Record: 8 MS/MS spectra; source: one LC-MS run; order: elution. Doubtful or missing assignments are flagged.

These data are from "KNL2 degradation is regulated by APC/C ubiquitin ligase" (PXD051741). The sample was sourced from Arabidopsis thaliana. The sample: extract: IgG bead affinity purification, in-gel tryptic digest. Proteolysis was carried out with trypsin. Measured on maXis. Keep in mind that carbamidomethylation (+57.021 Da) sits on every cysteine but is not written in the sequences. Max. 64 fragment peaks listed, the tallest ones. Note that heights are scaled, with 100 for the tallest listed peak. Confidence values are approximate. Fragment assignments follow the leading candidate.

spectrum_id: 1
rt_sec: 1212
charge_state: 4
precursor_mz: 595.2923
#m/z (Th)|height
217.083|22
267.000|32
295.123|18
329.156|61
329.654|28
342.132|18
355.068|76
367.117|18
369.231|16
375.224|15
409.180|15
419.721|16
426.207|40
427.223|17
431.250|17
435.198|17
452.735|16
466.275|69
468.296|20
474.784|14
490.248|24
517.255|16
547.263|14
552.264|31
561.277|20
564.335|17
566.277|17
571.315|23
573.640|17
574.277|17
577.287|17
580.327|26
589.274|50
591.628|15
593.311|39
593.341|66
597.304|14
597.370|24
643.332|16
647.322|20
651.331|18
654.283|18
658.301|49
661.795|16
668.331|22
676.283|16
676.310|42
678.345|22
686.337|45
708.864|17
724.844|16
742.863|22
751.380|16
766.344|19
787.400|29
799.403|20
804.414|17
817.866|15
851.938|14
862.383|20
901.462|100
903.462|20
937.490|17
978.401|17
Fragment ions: y3 +PPR at 369.231, y4 +P at 466.275, y5 +N at 580.327, y7 +HS at 804.414, y8 +P at 901.462, y15 2+ at 787.400, y16 2+ +E at 851.938, y17 3+ +S at 597.304, b3 +RGD at 329.156, b4 +P at 426.207, b5 +Y at 589.274, b6 +S at 676.310, b8 +EG at 862.383, b4-NH3 at 409.180, b6-H2O at 658.301, b6-H2O 2+ at 329.654, a5 at 561.277
Rank 1: RGDPYSEGDSTALKPHSNPPPR
Reliability: 0.99

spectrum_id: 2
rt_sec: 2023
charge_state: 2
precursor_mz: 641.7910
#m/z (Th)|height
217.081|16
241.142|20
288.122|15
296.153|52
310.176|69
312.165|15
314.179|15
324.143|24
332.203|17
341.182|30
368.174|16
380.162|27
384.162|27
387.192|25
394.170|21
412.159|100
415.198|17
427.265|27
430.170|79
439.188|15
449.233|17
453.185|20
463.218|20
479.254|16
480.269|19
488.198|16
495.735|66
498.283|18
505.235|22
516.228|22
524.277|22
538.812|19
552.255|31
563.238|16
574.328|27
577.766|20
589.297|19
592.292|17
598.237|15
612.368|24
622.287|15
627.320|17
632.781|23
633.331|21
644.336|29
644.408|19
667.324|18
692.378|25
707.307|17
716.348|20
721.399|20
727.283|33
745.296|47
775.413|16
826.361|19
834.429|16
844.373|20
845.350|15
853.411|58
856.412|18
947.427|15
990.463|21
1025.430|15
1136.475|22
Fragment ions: y2 +YK at 310.176, y5 +EVE at 667.324, y6 +W at 853.411, y7 +H at 990.463, y7 2+ at 495.735, b3 +EYH at 430.170, b5 +WE at 745.296, b6 +V at 844.373, b8 +EY at 1136.475, b3-H2O at 412.159, b4-H2O at 598.237, b5-H2O at 727.283, b6-H2O at 826.361, prec-H2O 2+ at 632.781, int(WEV) at 415.198, int(HWE) at 453.185, int(HWEV) at 552.255
Rank 1: EYHWEVEYK
Reliability: 0.99

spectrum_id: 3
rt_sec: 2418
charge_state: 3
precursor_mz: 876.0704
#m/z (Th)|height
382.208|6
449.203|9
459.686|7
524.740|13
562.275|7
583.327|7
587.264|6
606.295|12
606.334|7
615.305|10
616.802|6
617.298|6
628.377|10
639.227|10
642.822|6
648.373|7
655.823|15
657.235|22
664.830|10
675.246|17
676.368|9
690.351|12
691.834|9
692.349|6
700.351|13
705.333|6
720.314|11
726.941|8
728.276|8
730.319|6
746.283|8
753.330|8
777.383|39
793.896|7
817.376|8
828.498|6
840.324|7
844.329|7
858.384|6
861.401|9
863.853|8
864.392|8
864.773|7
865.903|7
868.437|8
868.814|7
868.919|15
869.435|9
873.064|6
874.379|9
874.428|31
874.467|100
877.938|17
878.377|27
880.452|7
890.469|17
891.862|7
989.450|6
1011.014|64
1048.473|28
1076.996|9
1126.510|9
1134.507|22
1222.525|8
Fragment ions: y6 at 690.351, y7 +S at 777.383, y8 +L at 890.469, y21 2+ at 1126.510, b10 at 989.450, y11-H2O 2+ at 616.802, y11-NH3 2+ at 617.298, b8-H2O at 705.333, b15-H2O 2+ at 730.319
Rank 1: AFGVGFGSHEENGSTMQLSSNQVSR
Reliability: 0.60
Could also be: none of these, 0.40

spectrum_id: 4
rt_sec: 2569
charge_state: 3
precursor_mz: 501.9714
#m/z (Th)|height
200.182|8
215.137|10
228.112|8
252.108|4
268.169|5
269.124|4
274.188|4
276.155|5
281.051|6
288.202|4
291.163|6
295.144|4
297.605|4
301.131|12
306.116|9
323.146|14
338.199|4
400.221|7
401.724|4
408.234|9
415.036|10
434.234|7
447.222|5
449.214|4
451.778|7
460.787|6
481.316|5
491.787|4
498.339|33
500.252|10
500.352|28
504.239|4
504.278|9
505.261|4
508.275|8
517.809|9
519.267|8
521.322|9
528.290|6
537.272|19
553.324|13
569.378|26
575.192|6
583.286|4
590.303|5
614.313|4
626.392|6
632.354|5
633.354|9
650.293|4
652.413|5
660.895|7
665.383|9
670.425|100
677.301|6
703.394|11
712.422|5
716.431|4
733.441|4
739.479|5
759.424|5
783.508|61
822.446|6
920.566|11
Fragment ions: y2 +LR at 288.202, y4 +PI at 498.339, y5 +A at 569.378, y6 +T at 670.425, y7 +I at 783.508, y8 +H at 920.566, y8 2+ at 460.787, y9 2+ +N at 517.809, y10 2+ +A at 553.324, y4-NH3 at 481.316, y6-H2O at 652.413, y8-H2O 2+ at 451.778, b3-H2O at 268.169, b7-H2O at 703.394, int(LT) at 215.137, int(NH) at 252.108, int(ANH) at 323.146, int(TLAN) at 400.221
Rank 1: ALTLANHITAPILR
Reliability: 0.99

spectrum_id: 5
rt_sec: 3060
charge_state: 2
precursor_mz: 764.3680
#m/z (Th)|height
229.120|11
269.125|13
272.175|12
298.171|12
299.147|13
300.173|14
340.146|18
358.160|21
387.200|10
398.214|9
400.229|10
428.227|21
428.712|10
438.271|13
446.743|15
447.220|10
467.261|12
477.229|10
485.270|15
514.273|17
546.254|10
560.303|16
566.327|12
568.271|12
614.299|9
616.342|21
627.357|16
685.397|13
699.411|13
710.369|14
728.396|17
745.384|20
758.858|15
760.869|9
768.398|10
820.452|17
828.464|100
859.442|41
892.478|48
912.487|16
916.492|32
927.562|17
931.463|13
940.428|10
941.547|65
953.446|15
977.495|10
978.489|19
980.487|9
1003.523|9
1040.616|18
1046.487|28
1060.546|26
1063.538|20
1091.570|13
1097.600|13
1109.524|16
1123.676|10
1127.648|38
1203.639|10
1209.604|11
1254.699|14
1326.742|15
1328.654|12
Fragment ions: y3 +PQR at 400.229, y4 +N at 514.273, y5 +I at 627.357, y6 +T at 728.396, y7 +M at 859.442, y9 +GF at 1063.538
Rank 1: VDYSGFMTINPQR
Reliability: 0.90

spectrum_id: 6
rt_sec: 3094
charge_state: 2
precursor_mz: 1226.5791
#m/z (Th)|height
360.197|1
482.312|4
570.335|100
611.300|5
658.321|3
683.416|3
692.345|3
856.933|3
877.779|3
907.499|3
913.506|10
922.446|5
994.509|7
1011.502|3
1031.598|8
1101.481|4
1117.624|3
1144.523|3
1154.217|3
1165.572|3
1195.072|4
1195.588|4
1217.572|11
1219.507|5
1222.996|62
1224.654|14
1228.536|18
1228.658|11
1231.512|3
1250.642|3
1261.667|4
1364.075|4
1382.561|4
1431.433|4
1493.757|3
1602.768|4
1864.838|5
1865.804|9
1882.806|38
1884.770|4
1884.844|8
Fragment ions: y3 +NAR at 360.197, y5 +PL at 570.335, y6 +I at 683.416, y8 +ET at 913.506, b17 at 1882.806, b17-NH3 at 1865.804, prec-H2O 2+ at 1217.572
Rank 1: AVM(+15.99)DLLGM(+15.99)QTCEGTETIPLNAR
Reliability: 0.60
Could also be: none of these, 0.40

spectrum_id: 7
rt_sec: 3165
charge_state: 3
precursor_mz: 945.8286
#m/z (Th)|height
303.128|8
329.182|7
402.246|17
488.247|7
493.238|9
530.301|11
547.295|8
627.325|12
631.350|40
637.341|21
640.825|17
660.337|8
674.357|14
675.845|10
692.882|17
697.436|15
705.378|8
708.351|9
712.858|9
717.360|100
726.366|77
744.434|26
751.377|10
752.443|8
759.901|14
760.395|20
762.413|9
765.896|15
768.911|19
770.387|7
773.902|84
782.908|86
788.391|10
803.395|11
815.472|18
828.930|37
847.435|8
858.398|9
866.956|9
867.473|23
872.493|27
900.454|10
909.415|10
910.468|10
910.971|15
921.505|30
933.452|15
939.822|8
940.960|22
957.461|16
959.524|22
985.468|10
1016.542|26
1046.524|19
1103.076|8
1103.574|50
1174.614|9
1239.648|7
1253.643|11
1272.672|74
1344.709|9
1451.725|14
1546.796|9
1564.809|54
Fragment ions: y3 +NLR at 402.246, y4 +Q at 530.301, y5 +T at 631.350, y6 +I at 744.434, y7 +A at 815.472, y8 +G at 872.493, y9 +S at 959.524, y10 +G at 1016.542, y11 +S at 1103.574, y12 +A at 1174.614, y14 2+ +LP at 692.882, y26 2+ at 1344.709, b6 at 752.443, b7 +D at 867.473, b12 2+ at 675.845, b13 +T at 1451.725, b13 2+ at 726.366, b14 +L at 1564.809, b14 2+ at 782.908, b16 2+ +PA at 866.956, b17 2+ +S at 910.468, b21 2+ at 1046.524, b22 2+ +I at 1103.076, b13-H2O 2+ at 717.360, b14-H2O at 1546.796, b14-H2O 2+ at 773.902, prec-H2O 3+ at 939.822, int(SNT) at 303.128, int(NTL) at 329.182, b17 2+ iso1 at 910.971
Rank 1: FLQLHLDPANSNTLPASGSGAITQNLR
Reliability: 0.99

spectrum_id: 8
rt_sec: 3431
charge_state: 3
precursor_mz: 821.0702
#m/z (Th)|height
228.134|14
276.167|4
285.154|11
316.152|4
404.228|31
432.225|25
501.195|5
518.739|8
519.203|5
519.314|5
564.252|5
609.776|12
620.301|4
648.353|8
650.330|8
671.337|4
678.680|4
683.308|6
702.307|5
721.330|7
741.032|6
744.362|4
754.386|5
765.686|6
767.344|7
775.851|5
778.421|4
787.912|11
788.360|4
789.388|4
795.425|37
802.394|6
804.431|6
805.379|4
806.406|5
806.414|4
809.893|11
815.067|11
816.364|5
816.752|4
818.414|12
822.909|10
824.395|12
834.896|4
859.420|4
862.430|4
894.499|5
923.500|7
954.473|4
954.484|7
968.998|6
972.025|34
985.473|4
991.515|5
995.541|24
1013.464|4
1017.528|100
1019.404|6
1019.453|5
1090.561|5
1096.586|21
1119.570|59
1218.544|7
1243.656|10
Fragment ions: y5 at 519.314, y6 +E at 648.353, y7 +F at 795.425, y8 +V at 894.499, y9 +T at 995.541, y10 +T at 1096.586, y11 +F at 1243.656, b6 at 671.337, b8 +ST at 859.420, b9 +C at 1019.453, b11 +QA at 1218.544, b11 2+ at 609.776, b12 2+ +F at 683.308, b14-NH3 2+ at 775.851, b18-H2O 2+ at 1013.464, prec-H2O 3+ at 815.067
Rank 1: VKADEQSTCQAFTTVFETALSK
Reliability: 0.90